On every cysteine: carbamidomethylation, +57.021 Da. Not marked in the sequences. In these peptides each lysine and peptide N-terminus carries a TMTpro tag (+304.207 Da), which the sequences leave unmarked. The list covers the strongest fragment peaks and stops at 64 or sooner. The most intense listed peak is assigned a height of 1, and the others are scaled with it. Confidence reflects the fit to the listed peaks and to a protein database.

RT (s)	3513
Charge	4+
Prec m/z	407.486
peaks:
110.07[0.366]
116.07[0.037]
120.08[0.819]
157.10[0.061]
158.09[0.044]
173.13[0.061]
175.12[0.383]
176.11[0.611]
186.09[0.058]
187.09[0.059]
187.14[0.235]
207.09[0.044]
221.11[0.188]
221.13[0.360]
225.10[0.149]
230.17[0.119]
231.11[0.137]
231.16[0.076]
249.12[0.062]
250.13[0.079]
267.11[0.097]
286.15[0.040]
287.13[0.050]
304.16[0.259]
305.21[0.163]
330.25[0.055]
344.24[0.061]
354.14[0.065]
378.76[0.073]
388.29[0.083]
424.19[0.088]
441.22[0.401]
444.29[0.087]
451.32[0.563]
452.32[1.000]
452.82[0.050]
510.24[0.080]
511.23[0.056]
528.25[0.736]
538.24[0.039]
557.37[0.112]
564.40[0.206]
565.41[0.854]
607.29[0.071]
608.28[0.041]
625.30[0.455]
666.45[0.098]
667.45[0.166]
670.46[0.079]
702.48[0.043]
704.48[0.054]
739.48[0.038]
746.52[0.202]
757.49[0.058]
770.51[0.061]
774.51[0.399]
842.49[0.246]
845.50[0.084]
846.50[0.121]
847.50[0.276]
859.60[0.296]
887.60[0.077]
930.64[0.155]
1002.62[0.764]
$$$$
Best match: RLLSLDPSHER
Chance of being right: 0.99
Also possible: none found
Mods: only the fixed ones; Calculated monoisotopic mass: 1625.9174 Da; Matched intensity: 44%; Protein match: Prolyl 4-hydroxylase subunit alpha-2 (P4ha2, Q60716); Location: 234-244; Taxon: Mus musculus; Observed mass: 1625.915 Da
What each peak is: imm. H at 110.07, y(1)-NH3+ at 158.09, y(1)+ at 175.12, y(3)++ at 221.11, b(1)++ at 231.16, y(2)-H2O+ at 286.15, y(2)-NH3+ at 287.13, y(2)+ at 304.16, tag ion at 305.21, b(3)++ at 344.24, int SHE at 354.14, b(4)-H2O++ at 378.76, y(3)-NH3+ at 424.19, y(3)+ at 441.22, y(4)-H2O+ at 510.24, y(4)-NH3+ at 511.23, y(4)+ at 528.25, b(2)-NH3+ at 557.37, y(5)-H2O+ at 607.29, y(5)-NH3+ at 608.28, y(5)+ at 625.30, b(3)-NH3+ at 670.46, a(4)+ at 746.52, b(4)-NH3+ at 757.49, b(4)+ at 774.51, a(5)+ at 859.60, b(5)+ at 887.60, b(6)+ at 1002.62

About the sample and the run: Taxonomy: Mus musculus. Sample details: material: chondrocytes; extract: total protein (unenriched); fraction: 10. Proteolysis: trypsin. The experiment used Orbitrap Fusion Lumos as its mass spectrometer.